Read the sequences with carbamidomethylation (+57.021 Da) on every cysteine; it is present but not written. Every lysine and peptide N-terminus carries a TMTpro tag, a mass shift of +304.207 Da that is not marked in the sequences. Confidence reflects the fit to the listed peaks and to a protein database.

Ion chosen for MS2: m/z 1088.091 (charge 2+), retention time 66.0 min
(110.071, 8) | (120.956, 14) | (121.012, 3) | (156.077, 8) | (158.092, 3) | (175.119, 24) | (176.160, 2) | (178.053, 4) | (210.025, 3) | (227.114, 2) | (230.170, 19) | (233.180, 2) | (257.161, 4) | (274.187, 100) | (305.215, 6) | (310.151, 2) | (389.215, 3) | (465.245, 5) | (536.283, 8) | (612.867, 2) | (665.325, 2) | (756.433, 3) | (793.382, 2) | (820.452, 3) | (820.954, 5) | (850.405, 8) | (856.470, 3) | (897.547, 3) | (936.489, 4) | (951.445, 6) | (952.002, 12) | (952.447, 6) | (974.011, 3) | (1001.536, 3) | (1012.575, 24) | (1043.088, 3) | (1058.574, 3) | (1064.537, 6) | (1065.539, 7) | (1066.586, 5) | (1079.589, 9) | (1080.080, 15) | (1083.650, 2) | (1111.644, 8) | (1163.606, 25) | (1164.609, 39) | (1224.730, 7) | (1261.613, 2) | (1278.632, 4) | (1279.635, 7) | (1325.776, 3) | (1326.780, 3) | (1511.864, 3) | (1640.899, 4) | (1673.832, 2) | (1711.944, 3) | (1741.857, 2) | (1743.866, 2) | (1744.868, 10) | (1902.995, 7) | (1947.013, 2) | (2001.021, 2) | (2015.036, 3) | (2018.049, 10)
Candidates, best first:
1. CKDVLTGQEFDVR, high, 99%
Calculated monoisotopic mass: 2174.1651 Da; Cleavages seen: 12 of 12; Source protein: Glycerol-3-phosphate dehydrogenase, mitochondrial (Gpd2, Q64521); Position in protein: 270-282; Residues the ladder does not order: none
Peaks accounted for: y1-17 158.092, y1 175.119, y2-17 257.161, y2 274.187, whole tag 305.215, y3 389.215, b1 465.245, y4 536.283, y5 665.325, y6 793.382, b9^2+ 820.452, b9^2+ 13C 820.954, y7 850.405, b2 897.547, y8 951.445, y8 13C 952.447, b3 1012.575, y9 1064.537, y9 13C 1065.539, a4 1083.650, b4 1111.644, y10 1163.606, b5 1224.730, y11-17 1261.613, y11 1278.632, b6 1325.776, b6 13C 1326.780

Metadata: The study's record names Acyrthosiphon pisum and Mus musculus. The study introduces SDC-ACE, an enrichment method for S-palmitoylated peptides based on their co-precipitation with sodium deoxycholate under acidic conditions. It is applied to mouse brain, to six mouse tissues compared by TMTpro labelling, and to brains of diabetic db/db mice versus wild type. Conditions of this sample: material: tissue membrane protein fraction (pooled TMT mix of six tissues); tmt channels: kidney, heart, brain, liver, brown adipose tissue, white adipose tissue (2 replicates each), tissue mixture; extract: SDC-ACE enriched de-palmitoylated peptides; method: TMTpro labelling, high pH RP fractionation, Orbitrap Exploris 480, HCD; fraction: high pH fraction 05. The digest was prepared with trypsin. Fragmentation = HCD.